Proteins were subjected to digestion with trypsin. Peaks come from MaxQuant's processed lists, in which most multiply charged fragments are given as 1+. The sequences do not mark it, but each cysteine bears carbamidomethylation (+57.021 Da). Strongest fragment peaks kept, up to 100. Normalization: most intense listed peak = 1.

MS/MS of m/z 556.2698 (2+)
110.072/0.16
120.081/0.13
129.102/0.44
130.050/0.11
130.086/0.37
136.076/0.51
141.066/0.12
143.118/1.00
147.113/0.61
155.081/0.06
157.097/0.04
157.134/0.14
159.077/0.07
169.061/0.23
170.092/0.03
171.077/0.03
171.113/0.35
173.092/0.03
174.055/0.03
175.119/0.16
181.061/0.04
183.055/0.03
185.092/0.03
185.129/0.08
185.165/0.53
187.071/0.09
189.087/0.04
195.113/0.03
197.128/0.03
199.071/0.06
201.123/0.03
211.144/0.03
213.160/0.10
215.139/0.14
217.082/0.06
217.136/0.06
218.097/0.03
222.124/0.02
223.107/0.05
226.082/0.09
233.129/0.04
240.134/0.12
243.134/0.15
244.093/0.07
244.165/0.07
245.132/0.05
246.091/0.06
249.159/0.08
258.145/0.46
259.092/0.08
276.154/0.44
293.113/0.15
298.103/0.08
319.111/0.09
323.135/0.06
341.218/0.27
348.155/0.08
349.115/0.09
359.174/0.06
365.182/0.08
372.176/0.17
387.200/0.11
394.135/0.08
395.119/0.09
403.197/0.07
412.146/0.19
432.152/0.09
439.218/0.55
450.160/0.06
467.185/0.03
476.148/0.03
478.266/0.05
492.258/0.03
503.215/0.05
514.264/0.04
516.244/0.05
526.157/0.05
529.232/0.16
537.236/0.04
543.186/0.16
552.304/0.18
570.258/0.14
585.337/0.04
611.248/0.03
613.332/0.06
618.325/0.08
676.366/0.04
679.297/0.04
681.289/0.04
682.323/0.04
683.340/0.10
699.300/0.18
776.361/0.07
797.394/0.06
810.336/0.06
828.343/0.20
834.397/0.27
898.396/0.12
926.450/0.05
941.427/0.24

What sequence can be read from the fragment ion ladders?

The precursor sits at m/z 556.2698 with charge 2+, so the neutral mass is 1110.525 Da.

y series, read from the C-terminus, starting from water plus a proton (19.018):
y1 147.113: +128.095 = K
y2 276.154: +129.041 = E
y3 439.218: +163.064 = Y
y4 570.258: +131.040 = M
y5 699.300: +129.042 = E
y6 828.343: +129.043 = E
y7 941.427: +113.084 = L/I
MH+ exceeds the last y ion by 170.11, corresponding to a gap consistent with A + V, or G + L/I

Combined: [170.11]LEEMYEK. These steps give only the mass of each gap. I and L are not distinguished.

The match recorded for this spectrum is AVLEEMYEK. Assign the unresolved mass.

- AV: calculated 170.106, observed 170.11
The whole peptide comes to 1110.527 Da, against 1110.525 measured.

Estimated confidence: almost certain
Matched peaks:
129.102 → y1-H2O
130.086 → y1-NH3
136.076 → imm(Y)
143.118 → a2
147.113 → y1
171.113 → b2
258.145 → y2-H2O
276.154 → y2
372.176 → internal LEE
439.218 → y3
503.215 → internal LEEM
570.258 → y4
681.289 → y5-H2O
699.300 → y5
810.336 → y6-H2O
828.343 → y6
941.427 → y7